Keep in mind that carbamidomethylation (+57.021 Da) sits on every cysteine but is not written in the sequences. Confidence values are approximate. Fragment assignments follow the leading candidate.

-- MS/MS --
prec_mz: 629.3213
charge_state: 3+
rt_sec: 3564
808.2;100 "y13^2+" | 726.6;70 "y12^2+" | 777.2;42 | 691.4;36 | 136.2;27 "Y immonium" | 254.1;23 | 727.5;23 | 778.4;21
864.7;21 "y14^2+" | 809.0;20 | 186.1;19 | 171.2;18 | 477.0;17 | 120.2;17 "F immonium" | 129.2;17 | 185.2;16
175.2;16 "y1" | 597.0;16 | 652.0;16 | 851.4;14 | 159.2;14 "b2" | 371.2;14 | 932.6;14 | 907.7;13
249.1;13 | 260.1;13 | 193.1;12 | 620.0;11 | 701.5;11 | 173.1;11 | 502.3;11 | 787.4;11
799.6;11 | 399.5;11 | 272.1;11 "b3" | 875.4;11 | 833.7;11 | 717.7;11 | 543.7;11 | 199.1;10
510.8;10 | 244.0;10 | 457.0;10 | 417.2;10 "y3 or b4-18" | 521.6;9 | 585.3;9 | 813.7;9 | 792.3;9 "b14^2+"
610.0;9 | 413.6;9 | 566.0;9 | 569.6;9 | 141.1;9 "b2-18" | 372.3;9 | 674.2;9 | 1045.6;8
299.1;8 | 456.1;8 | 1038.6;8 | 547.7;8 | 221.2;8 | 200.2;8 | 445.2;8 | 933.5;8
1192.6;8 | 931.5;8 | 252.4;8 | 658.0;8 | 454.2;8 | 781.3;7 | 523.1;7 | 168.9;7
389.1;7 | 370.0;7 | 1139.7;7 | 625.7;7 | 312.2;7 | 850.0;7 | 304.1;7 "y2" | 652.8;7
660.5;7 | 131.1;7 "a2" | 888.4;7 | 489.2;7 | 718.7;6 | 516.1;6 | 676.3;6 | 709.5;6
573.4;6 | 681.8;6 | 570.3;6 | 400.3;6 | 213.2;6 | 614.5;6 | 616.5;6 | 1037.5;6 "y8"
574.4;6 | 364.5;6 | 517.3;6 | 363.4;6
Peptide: ASLYANQTMKDFVIER
Match probability: 99%
Could also be: none close
Modified residues: none
Formula: C83H132N22O26S
Mass error: +0.9 ppm
Backbone bonds with an ion: 6 of 15
Measured neutral mass: 1884.942 Da
Residues whose order the peaks leave open: A1-S2, A5-T8, M9-I14

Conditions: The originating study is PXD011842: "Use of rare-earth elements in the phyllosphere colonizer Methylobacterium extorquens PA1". Sampled organism(s): Methylorubrum extorquens PA1. The protein sample was treated with trypsin for digestion. Acquired on Orbitrap Fusion with HCD. MS2 resolution: low (0.5 m/z tolerance).